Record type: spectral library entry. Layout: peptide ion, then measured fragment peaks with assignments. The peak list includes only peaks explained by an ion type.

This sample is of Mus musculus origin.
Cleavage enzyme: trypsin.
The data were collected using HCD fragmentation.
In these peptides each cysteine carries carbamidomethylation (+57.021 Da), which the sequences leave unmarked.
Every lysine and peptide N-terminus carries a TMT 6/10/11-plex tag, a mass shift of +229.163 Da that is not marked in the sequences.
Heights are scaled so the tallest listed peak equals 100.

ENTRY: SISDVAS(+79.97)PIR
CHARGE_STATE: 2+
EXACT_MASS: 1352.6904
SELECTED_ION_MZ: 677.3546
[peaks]
#1 mz 112.0877 abund 4 (Imm-R-NH3)
#2 mz 157.1089 abund 1 (y1-H2O+)
#3 mz 158.0926 abund 3 (y1-NH3+)
#4 mz 175.1195 abund 37 (y1+)
#5 mz 183.1498 abund 2 (int. PI-CO)
#6 mz 211.1448 abund 3 (int. PI)
#7 mz 230.1707 abund 30 (tag ion)
#8 mz 289.2079 abund 5 (a1+)
#9 mz 317.2034 abund 17 (b1+)
#10 mz 368.2306 abund 5 (y3-NH3+)
#11 mz 385.2565 abund 27 (y3+)
#12 mz 402.2922 abund 5 (a2+)
#13 mz 430.2873 abund 7 (b2+)
#14 mz 454.2779 abund 2 (y4-H3PO4+)
#15 mz 517.3192 abund 2 (b3+)
#16 mz 525.3172 abund 2 (y5-H3PO4+)
#17 mz 614.3375 abund 2 (b4-H2O+)
#18 mz 624.3845 abund 28 (y6-H3PO4+)
#19 mz 628.3660 abund 100 (p-H3PO4++)
#20 mz 632.3469 abund 50 (b4+)
#21 mz 731.4145 abund 18 (b5+)
#22 mz 802.4522 abund 6 (b6+)
#23 mz 826.4414 abund 6 (y8-H3PO4+)
#24 mz 871.4752 abund 13 (b7-H3PO4+)
#25 mz 939.5246 abund 5 (y9-H3PO4+)
Confidence: very high, 99%

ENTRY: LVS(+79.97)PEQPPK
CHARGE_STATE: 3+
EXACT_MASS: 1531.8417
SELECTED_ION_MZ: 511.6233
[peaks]
#1 mz 101.0717 abund 24 (Imm-Q)
#2 mz 102.0556 abund 8 (Imm-E)
#3 mz 230.1706 abund 60 (tag ion)
#4 mz 237.1684 abund 10 (y2++)
#5 mz 285.6953 abund 26 (y3++)
#6 mz 343.2556 abund 37 (b1+)
#7 mz 376.2769 abund 69 (y1+)
#8 mz 442.3239 abund 7 (b2+)
#9 mz 473.3299 abund 100 (y2+)
#10 mz 570.3837 abund 34 (y3+)
#11 mz 737.4410 abund 11 (b5-H3PO4+)
Confidence: very high, 99%

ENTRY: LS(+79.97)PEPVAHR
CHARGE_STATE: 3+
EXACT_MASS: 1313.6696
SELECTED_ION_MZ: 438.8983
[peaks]
#1 mz 102.0557 abund 21 (Imm-E)
#2 mz 110.0720 abund 32 (Imm-H)
#3 mz 169.1338 abund 41 (int. PV-CO)
#4 mz 175.1194 abund 54 (y1+)
#5 mz 197.1290 abund 6 (int. PV)
#6 mz 209.1037 abund 19 (int. AH)
#7 mz 230.1707 abund 30 (tag ion)
#8 mz 295.1521 abund 24 (y2-NH3+)
#9 mz 343.2553 abund 11 (b1+)
#10 mz 383.2162 abund 51 (y3+)
#11 mz 412.2772 abund 100 (b2-H3PO4+)
#12 mz 482.2852 abund 30 (y4+)
#13 mz 509.3290 abund 7 (b3-H3PO4+)
#14 mz 510.2520 abund 7 (b2+)
#15 mz 579.3370 abund 86 (y5+)
#16 mz 638.3734 abund 12 (b4-H3PO4+)
Confidence: very high, 99%

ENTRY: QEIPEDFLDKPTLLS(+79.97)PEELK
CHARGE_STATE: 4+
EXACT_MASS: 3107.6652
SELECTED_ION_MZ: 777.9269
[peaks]
#1 mz 101.0717 abund 3 (Imm-Q)
#2 mz 102.0558 abund 8 (Imm-E)
#3 mz 120.0813 abund 64 (Imm-F)
#4 mz 171.1134 abund 3 (int. PT-CO)
#5 mz 181.0975 abund 13 (int. PT-H2O)
#6 mz 199.1084 abund 26 (int. PT)
#7 mz 227.1031 abund 22 (int. PE)
#8 mz 230.1709 abund 100 (tag ion)
#9 mz 324.1195 abund 4 (int. PED-H2O)
#10 mz 330.2354 abund 4 (a1+)
#11 mz 342.1307 abund 27 (int. PED)
#12 mz 356.1465 abund 3 (int. PEE)
#13 mz 358.2297 abund 23 (b1+)
#14 mz 376.2767 abund 81 (y1+)
#15 mz 422.7533 abund 11 (y5++)
#16 mz 457.2643 abund 3 (y6-H3PO4++)
#17 mz 459.2784 abund 4 (a2+)
#18 mz 473.2934 abund 11 (int. DK)
#19 mz 487.2733 abund 69 (b2+)
#20 mz 489.3615 abund 39 (y2+)
#21 mz 572.3622 abund 14 (a3+)
#22 mz 600.3567 abund 79 (b3+)
#23 mz 618.4037 abund 43 (y3+)
#24 mz 729.4373 abund 13 (y4-H2O+)
#25 mz 733.4465 abund 3 (int. FLDK)
#26 mz 747.4464 abund 22 (y4+)
#27 mz 826.4504 abund 3 (b5+)
#28 mz 837.4614 abund 23 (b10++)
#29 mz 844.4990 abund 13 (y5+)
#30 mz 848.0236 abund 4 (y11-H3PO4++)
#31 mz 913.5195 abund 4 (y6-H3PO4+)
#32 mz 927.5026 abund 3 (b12-H2O++)
#33 mz 936.5150 abund 11 (b12++)
#34 mz 941.4810 abund 32 (b6+)
#35 mz 993.0529 abund 3 (b13++)
#36 mz 1026.6060 abund 10 (y7-H3PO4+)
#37 mz 1084.6075 abund 3 (y14++)
#38 mz 1088.5447 abund 8 (b7+)
#39 mz 1139.6967 abund 3 (y8-H3PO4+)
#40 mz 1316.6582 abund 8 (b9+)
#41 mz 1317.6621 abund 9 (b9+ isotope)
#42 mz 1337.7817 abund 4 (y10-H3PO4+)
Confidence: very high, 99%

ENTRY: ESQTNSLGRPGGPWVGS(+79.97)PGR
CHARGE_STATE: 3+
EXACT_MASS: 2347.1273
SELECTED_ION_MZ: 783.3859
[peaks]
#1 mz 112.0876 abund 31 (Imm-R-NH3)
#2 mz 157.1089 abund 8 (y1-H2O+)
#3 mz 158.0928 abund 20 (y1-NH3+)
#4 mz 175.1195 abund 83 (y1+)
#5 mz 212.1036 abund 14 (int. PGG)
#6 mz 215.1148 abund 4 (y2-NH3+)
#7 mz 230.1709 abund 100 (tag ion)
#8 mz 311.1830 abund 4 (y3-H2O+)
#9 mz 312.1673 abund 21 (y3-NH3+)
#10 mz 329.1943 abund 99 (y3+)
#11 mz 331.2187 abund 19 (a1+)
#12 mz 359.2141 abund 31 (b1+)
#13 mz 446.2462 abund 14 (b2+)
#14 mz 455.2367 abund 26 (y5-H3PO4+)
#15 mz 495.2369 abund 5 (int. PGGPW)
#16 mz 554.3066 abund 5 (y6-H3PO4+)
#17 mz 574.3051 abund 14 (b3+)
#18 mz 594.3052 abund 9 (int. PGGPWV)
#19 mz 601.8221 abund 25 (b9++)
#20 mz 675.3536 abund 14 (b4+)
#21 mz 707.3694 abund 13 (b12++)
#22 mz 789.3981 abund 22 (b5+)
#23 mz 837.4387 abund 11 (y8-H3PO4+)
#24 mz 848.4359 abund 5 (a6+)
#25 mz 848.9377 abund 10 (b14++)
#26 mz 858.4179 abund 11 (b6-H2O+)
#27 mz 876.4265 abund 23 (b6+)
#28 mz 951.4770 abund 5 (y10-H3PO4+)
#29 mz 952.4813 abund 5 (y10-H3PO4+ isotope)
#30 mz 961.4948 abund 11 (b17-H3PO4++)
#31 mz 989.5084 abund 13 (b7+)
#32 mz 1046.5333 abund 11 (b8+)
#33 mz 1048.5320 abund 94 (y11-H3PO4+)
#34 mz 1185.6019 abund 12 (b9-NH3+)
Confidence: very high, 99%